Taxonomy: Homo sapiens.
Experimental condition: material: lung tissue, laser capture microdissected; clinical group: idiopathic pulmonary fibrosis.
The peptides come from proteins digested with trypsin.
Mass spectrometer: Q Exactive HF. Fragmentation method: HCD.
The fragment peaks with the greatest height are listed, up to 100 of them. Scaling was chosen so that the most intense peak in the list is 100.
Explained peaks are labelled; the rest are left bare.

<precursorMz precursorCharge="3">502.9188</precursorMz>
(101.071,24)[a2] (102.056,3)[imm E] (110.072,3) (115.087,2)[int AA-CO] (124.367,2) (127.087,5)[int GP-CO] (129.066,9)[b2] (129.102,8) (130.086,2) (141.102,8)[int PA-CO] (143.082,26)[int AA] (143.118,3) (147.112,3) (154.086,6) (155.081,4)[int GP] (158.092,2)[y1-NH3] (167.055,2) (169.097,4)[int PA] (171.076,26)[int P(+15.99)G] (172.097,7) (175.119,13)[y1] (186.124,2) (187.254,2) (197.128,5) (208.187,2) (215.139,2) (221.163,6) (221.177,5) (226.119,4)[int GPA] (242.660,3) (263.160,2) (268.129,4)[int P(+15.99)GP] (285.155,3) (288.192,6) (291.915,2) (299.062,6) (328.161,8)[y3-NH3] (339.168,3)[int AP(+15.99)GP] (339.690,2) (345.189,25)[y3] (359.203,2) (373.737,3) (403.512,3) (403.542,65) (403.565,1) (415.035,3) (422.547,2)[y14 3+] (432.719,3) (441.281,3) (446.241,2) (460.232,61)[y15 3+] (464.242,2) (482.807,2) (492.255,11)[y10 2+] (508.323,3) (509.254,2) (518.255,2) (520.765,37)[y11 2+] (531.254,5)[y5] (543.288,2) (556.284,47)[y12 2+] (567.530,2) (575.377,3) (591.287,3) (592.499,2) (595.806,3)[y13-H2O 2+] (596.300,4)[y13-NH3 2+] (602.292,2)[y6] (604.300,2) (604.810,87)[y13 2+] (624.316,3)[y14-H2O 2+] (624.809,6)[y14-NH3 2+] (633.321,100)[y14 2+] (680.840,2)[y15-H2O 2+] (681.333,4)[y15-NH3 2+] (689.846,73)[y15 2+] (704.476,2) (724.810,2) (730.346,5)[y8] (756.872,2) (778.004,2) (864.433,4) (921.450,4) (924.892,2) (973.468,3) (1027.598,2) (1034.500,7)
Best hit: GAP(+15.99)GPAGPRGAAGEP(+15.99)GR (0.75)
Observed mass: 1505.735 Da